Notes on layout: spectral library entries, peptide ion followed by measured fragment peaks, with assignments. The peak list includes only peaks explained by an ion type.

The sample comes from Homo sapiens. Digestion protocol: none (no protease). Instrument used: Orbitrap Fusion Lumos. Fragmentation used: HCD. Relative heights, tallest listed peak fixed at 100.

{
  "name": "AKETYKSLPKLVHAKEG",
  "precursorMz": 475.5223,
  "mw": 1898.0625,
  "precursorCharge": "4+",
  "Mz": [136.0755, 187.0711, 200.1392, 271.1393, 333.1753, 404.2120, 471.2715, 471.5237, 489.7893, 524.3026, 541.2693, 546.3290, 567.3166, 589.8492, 610.0143, 640.3382, 753.4235, 978.5732],
  "I": [17, 31, 32, 27, 17, 28, 16, 16, 100, 21, 46, 16, 44, 35, 23, 24, 19, 17],
  "assignment": ["imm(Y)", "y2-H2O", "b2", "y5++", "y3", "y4", "precursor-NH3++++", "precursor-NH3++++ 13C", "y9++", "y14+++", "y5", "y10++", "y15+++", "y11++", "y16+++", "y6", "y7", "y9"]
}
Assignment confidence: firm

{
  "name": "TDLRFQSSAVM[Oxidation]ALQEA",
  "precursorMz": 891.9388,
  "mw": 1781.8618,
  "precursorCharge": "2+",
  "Mz": [120.0803, 201.0864, 318.1462, 329.1443, 330.1287, 347.1549, 553.2842, 626.8018, 662.3214, 761.3925, 848.4221, 935.4569, 1006.4936, 1105.5636, 1252.5973, 1253.5905, 1323.6349, 1408.7279, 1436.7202, 1437.7227],
  "I": [29, 33, 23, 57, 20, 28, 27, 40, 31, 31, 25, 21, 49, 100, 25, 36, 46, 21, 67, 77],
  "assignment": ["imm(F)", "y2-H2O", "internal AVM[Oxidation]", "y3-H2O", "y3-NH3", "y3", "b10++", "b11++", "b12++", "b6", "b7", "b8", "b9", "b10", "b11", "b11 13C", "b12", "a13", "b13", "b13 13C"]
}
Assignment confidence: firm

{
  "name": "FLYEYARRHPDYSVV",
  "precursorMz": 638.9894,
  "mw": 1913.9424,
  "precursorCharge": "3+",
  "Mz": [118.0860, 120.0806, 136.0755, 233.1643, 261.1591, 724.8568, 746.3694, 806.3838, 806.8881, 827.9017, 840.8987, 841.3991, 849.9034, 884.4414, 899.4382],
  "I": [23, 39, 11, 41, 12, 32, 12, 10, 10, 100, 46, 52, 70, 23, 38],
  "assignment": ["y1", "imm(F)", "imm(Y)", "a2", "b2", "b11++", "y12++", "b12++", "b12++ 13C", "y13++", "b13-H2O++", "b13-H2O++ 13C", "b13++", "y14++", "b14++"]
}
Assignment confidence: firm